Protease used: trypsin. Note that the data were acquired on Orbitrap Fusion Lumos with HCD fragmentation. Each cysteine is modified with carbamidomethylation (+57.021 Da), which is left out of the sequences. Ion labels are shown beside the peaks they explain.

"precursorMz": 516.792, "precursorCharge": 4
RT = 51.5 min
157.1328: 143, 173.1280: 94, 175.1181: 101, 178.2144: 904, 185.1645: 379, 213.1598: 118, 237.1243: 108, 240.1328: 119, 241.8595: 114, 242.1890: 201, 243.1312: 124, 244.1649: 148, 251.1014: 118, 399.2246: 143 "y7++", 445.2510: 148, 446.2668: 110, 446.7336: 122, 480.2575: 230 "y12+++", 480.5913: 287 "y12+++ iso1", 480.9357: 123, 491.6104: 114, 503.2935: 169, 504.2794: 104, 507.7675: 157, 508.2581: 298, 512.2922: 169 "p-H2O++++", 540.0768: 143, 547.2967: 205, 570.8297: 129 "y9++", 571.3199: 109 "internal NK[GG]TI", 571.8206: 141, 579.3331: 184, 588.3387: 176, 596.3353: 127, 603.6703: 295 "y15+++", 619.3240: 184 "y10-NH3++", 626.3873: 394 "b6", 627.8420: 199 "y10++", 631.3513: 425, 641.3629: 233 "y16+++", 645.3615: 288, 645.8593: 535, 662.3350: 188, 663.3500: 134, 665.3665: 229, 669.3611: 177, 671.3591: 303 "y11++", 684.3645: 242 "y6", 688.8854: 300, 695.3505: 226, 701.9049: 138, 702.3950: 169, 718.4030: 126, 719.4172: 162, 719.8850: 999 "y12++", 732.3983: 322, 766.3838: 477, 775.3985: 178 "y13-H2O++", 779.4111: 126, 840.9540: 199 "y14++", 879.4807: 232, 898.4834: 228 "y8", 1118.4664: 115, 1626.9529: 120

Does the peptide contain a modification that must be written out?
Reportable modification: yes; a diglycine remnant of ubiquitin on K10.

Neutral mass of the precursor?
2063.139 Da, which is the difference m/z − 1.00728 multiplied by 4.

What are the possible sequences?
AALKLEPSNK[GG]TIHAELSK (95%)

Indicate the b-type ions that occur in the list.
b6.

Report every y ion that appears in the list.
y6, y7, y8, y9, y10, y11, y12, y14, y15 and y16.

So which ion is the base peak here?
What appears at m/z 719.8850 is y12++, namely the last 12 residues (PSNKTIHAELSK), charge 2+.

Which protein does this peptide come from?
Peptidyl-prolyl cis-trans isomerase FKBP8 (FKBP8, Q14318), residues 331 to 348.